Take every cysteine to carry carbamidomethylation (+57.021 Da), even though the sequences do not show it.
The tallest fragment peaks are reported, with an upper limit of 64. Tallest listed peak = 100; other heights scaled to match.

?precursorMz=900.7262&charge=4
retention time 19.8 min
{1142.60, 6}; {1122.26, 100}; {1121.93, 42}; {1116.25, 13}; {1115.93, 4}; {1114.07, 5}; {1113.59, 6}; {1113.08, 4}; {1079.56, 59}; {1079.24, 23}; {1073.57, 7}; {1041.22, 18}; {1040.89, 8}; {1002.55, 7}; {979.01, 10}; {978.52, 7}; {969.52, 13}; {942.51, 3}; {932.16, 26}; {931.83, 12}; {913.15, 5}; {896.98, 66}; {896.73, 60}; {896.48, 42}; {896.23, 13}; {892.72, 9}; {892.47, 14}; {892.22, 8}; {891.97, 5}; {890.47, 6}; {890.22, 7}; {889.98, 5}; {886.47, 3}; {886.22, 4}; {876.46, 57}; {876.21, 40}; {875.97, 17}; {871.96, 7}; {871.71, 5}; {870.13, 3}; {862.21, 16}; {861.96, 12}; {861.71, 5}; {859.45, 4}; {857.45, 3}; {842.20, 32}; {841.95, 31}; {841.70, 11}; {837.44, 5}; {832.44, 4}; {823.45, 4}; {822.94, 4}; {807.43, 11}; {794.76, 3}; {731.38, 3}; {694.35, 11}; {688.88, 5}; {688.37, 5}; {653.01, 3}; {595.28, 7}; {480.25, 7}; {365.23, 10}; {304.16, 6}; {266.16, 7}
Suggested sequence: VHKDDVLGQLNRPATPAAPAQPAGPRPNAAREER, probability 0.90
Formula: C153H251N53O48; Calculated mass: 3598.8829 Da; Precursor error: -2.0 ppm; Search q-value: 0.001; Protein match: Dihydrolipoyllysine-residue succinyltransferase component of 2-oxoglutarate dehydrogenase complex (sucB, Q1CZK2); Residues: 138-171; Observed mass: 3598.876 Da
Annotated peaks:
{1142.60, 6} [b33³⁺]; {1122.26, 100} [y32³⁺ isotope]; {1121.93, 42} [y32³⁺]; {1116.25, 13} [unknown]; {1115.93, 4} [unknown]; {1114.07, 5} [unknown]; {1113.59, 6} [y22²⁺ isotope]; {1113.08, 4} [y22²⁺]; {1079.56, 59} [y31³⁺ isotope]; {1079.24, 23} [y31³⁺]; {1073.57, 7} [unknown]; {1041.22, 18} [y30³⁺ isotope]; {1040.89, 8} [y30³⁺]; {1002.55, 7} [y29³⁺]; {979.01, 10} [unknown]; {978.52, 7} [y19²⁺]; {969.52, 13} [y28³⁺]; {942.51, 3} [b18²⁺]; {932.16, 26} [y27³⁺ isotope]; {931.83, 12} [y27³⁺]; {913.15, 5} [unknown]; {896.98, 66} [p-NH3⁴⁺ 2nd isotope]; {896.73, 60} [p-NH3⁴⁺ isotope]; {896.48, 42} [p-NH3⁴⁺]; {896.23, 13} [p-H2O⁴⁺]; {892.72, 9} [unknown]; {892.47, 14} [unknown]; {892.22, 8} [unknown]; {891.97, 5} [unknown]; {890.47, 6} [unknown]; {890.22, 7} [unknown]; {889.98, 5} [unknown]; {886.47, 3} [unknown]; {886.22, 4} [unknown]; {876.46, 57} [y33⁴⁺ 2nd isotope]; {876.21, 40} [y33⁴⁺ isotope]; {875.97, 17} [y33⁴⁺]; {871.96, 7} [unknown]; {871.71, 5} [unknown]; {870.13, 3} [y25³⁺]; {862.21, 16} [unknown]; {861.96, 12} [unknown]; {861.71, 5} [unknown]; {859.45, 4} [unknown]; {857.45, 3} [unknown]; {842.20, 32} [y32⁴⁺ 2nd isotope]; {841.95, 31} [y32⁴⁺ isotope]; {841.70, 11} [y32⁴⁺]; {837.44, 5} [unknown]; {832.44, 4} [y24³⁺]; {823.45, 4} [b15²⁺ isotope]; {822.94, 4} [b15²⁺]; {807.43, 11} [b7]; {794.76, 3} [unknown]; {731.38, 3} [y6]; {694.35, 11} [b6]; {688.88, 5} [b12²⁺ isotope]; {688.37, 5} [b12²⁺]; {653.01, 3} [unknown]; {595.28, 7} [b5]; {480.25, 7} [b4]; {365.23, 10} [b3]; {304.16, 6} [y2]; {266.16, 7} [unknown]

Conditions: Source organism: Myxococcus xanthus. Digested with trypsin. The instrument was Orbitrap Exploris 480, and the fragmentation method was HCD.